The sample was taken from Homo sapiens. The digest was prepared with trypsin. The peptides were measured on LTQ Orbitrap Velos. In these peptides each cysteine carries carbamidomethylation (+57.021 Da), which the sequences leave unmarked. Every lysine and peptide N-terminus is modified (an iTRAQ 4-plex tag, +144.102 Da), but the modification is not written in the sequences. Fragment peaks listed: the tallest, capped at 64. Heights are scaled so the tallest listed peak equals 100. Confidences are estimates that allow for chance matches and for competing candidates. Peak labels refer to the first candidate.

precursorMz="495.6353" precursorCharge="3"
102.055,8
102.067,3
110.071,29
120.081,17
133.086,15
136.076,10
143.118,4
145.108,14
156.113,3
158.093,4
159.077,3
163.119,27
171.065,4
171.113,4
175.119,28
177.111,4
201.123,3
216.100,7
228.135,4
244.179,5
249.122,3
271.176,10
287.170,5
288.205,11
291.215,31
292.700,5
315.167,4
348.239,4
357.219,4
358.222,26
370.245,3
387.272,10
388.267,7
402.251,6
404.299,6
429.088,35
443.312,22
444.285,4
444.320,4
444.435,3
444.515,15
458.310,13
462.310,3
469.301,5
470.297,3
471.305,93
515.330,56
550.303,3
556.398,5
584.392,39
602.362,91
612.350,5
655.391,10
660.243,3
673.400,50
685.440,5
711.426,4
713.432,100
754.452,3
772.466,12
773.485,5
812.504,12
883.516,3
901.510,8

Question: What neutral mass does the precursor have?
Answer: 1483.884 Da; that is (m/z − 1.00728) times 3.

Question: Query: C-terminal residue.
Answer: Arginine, R.

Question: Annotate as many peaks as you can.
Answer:
| m/z | ion |
|---|---|
| 713.432 | b5 |
| 471.305 | b3 |
| 602.362 | y6 |
| 515.330 | y5 |
| 673.400 | y7 |
| 584.392 | b4 |
| 175.119 | y1 |
| 358.222 | b2 |
| 443.312 | a3 |
| 145.108 | cleaved tag |
| 458.310 | y4 |
| 772.466 | y8 |
| 812.504 | b6 |
| 288.205 | y2 |
| 655.391 | y7-H2O |
| 271.176 | y2-NH3 |
| 387.272 | y3 |
| 102.055 | E immonium |
| 901.510 | y9 |
| 216.100 | int(ASG) |
| 244.179 | b1 |
| 685.440 | a5 |
| 556.398 | a4 |
| 158.093 | y1-NH3 |
| 315.167 | int(VASG) |
| 171.113 | int(VA) |
| 143.118 | int(VA-CO) |
| 228.135 | int(NI) |
| 159.077 | int(AS) |
| 754.452 | y8-H2O |
| 370.245 | y3-NH3 |

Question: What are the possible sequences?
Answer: VNILEVASGAVLR
Assignment confidence: 99%
Could also be: -